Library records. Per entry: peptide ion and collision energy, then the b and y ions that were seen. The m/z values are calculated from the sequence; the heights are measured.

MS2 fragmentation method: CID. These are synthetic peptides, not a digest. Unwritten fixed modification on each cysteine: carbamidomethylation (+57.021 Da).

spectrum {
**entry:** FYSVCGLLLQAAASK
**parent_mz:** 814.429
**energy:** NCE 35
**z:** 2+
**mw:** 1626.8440
mz,I(rel),label
234.145,1,y2
305.182,5,y3
311.139,9,b2
344.703,1,y7++
376.219,5,y4
398.171,8,b3
401.245,1,y8++
447.256,9,y5
486.298,2,y10++
497.239,4,b4
566.313,4,y11++
575.315,18,y6
615.847,1,y12++
657.270,5,b5
659.363,6,y13++
688.399,24,y7
714.292,3,b6
740.895,5,y14++
801.483,28,y8
827.376,3,b7
914.567,7,y9
940.460,7,b8
971.588,33,y10
1053.544,8,b9
1131.619,100,y11
1181.602,5,b10
1230.688,7,y12
1252.639,5,b11
1317.719,12,y13
1323.677,7,b12
1394.714,5,b13
1480.783,1,y14
1481.746,3,b14
}

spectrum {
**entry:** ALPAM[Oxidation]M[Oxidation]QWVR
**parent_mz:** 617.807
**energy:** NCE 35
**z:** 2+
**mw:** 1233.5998
mz,I(rel),label
175.119,1,y1
185.128,1,b2
274.187,1,y2
282.181,1,b3
353.218,1,b4
368.184,1,y5++
441.702,1,y6++
460.267,1,y3
477.220,1,y7++
500.254,1,b5
525.747,100,y8++
582.289,1,y9++
588.325,1,y4
647.289,1,b6
735.361,1,y5
775.348,1,b7
882.396,1,y6
953.433,1,y7
961.427,1,b8
1050.486,4,y8
1060.495,1,b9
}

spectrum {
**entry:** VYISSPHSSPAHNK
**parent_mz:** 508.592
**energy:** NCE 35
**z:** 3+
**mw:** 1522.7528
mz,I(rel),label
147.113,1,y1
199.611,1,y3++
235.130,55,y4++
261.156,1,y2
263.139,52,b2
283.656,1,y5++
370.688,1,y7++
376.223,10,b3
392.703,1,b7++
398.215,1,y3
436.219,1,b8++
439.217,3,y8++
463.255,2,b4
469.252,1,y4
479.735,1,b9++
487.744,11,y9++
531.260,10,y10++
550.287,1,b5
566.305,9,y5
574.776,100,y11++
647.340,1,b6
653.337,1,y6
712.849,53,y13++
740.369,2,y7
784.399,1,b7
871.431,1,b8
877.427,1,y8
958.463,1,b9
974.480,1,y9
1061.512,1,y10
1126.553,1,b11
1148.544,1,y11
}

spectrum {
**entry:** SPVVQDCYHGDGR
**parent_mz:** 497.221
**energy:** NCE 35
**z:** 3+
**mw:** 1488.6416
mz,I(rel),label
174.087,1,y3++
175.119,1,y1
185.092,8,b2
202.598,1,y4++
232.140,21,y2
271.128,2,y5++
284.160,19,b3
347.167,1,y3
352.659,2,y6++
383.229,12,b4
404.189,9,y4
432.674,11,y7++
490.188,18,y8++
511.287,2,b5
541.248,5,y5
543.737,3,b9++
554.217,57,y9++
572.248,1,b10++
603.751,78,y10++
626.314,3,b6
629.761,18,b11++
653.286,100,y11++
658.272,3,b12++
701.812,4,y12++
704.311,3,y6
786.345,1,b7
864.342,3,y7
949.408,1,b8
979.369,3,y8
1107.427,1,y9
1143.489,1,b10
1206.496,1,y10
}

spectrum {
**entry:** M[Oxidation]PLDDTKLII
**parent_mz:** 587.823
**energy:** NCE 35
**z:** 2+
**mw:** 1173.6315
mz,I(rel),label
245.095,14,b2
245.186,14,y2
294.210,2,y5++
358.180,7,b3
358.270,7,y3
409.192,2,b7++
409.237,2,y7++
465.734,24,b8++
465.779,24,y8++
473.206,5,b4
486.365,2,y4
514.305,10,y9++
522.276,100,b9++
587.413,1,y5
588.233,1,b5
689.281,4,b6
702.440,3,y6
817.376,25,b7
817.467,25,y7
930.460,32,b8
930.551,32,y8
1027.603,3,y9
1043.544,10,b9
}

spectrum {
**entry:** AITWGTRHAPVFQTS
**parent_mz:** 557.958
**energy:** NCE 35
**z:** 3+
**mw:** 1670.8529
mz,I(rel),label
185.128,1,b2
207.098,2,y2
286.176,1,b3
335.156,1,y3
393.716,1,b7++
462.246,2,b8++
472.255,1,b4
482.225,1,y4
497.764,6,b9++
529.277,2,b5
546.291,100,b10++
572.299,1,y10++
581.293,1,y5
595.825,4,b11++
600.810,1,y11++
630.325,1,b6
669.359,7,b12++
678.346,1,y6
693.849,1,y12++
733.389,26,b13++
744.373,2,y13++
749.383,1,y7
783.912,29,b14++
786.426,1,b7
800.915,1,y14++
886.442,1,y8
923.485,1,b8
994.522,1,b9
}